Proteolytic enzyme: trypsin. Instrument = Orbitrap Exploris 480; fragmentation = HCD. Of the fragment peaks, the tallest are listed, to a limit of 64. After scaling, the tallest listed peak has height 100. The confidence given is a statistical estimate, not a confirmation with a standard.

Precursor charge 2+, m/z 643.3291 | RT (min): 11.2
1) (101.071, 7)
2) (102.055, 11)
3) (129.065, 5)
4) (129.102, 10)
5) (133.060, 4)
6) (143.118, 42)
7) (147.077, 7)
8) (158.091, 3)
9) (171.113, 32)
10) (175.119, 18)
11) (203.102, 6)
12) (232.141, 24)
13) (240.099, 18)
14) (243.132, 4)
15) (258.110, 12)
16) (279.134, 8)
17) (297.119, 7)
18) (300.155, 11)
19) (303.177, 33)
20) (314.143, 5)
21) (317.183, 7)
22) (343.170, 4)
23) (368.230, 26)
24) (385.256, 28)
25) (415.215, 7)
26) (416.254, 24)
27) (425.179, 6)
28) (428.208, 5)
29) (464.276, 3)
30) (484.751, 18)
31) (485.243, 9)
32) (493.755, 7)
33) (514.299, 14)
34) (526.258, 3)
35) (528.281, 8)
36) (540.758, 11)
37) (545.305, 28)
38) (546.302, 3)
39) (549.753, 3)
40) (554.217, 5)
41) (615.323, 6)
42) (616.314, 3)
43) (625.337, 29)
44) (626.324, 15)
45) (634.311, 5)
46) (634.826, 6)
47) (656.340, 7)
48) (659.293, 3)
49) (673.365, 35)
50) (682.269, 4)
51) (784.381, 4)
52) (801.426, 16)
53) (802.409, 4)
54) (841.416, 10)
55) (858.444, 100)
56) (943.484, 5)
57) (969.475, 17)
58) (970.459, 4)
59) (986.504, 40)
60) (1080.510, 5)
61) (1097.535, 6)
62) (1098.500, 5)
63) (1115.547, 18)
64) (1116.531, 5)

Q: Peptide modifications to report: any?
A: No modification to report.

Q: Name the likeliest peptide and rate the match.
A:
1. GLEQGQQELAGR 0.99

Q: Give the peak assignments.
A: 858.444 is y8, 143.118 is a2, 986.504 is y9, 673.365 is y6, 303.177 is y3, 171.113 is b2, 545.305 is y5, 232.141 is y2, 484.751 is y9-H2O^2, 240.099 is internal-EQ-H2O, 175.119 is y1, 1115.547 is y10, 969.475 is y9-NH3, 801.426 is y7, 258.110 is internal-EQ, 102.055 is E immonium, 300.155 is b3, 841.416 is y8-NH3, 528.281 is y5-NH3, 656.340 is y6-NH3, 101.071 is Q immonium, 493.755 is y9^2, 1097.535 is y10-H2O, 129.065 is internal-AG, 243.132 is internal-LE, 158.091 is y1-NH3

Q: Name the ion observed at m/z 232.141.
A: The ion y2 gives the peak at m/z 232.141; it corresponds to the last 2 residues (GR), charge 1+.

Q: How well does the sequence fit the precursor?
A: Using the theoretical m/z of 643.3284, one obtains an error of +1.1 ppm.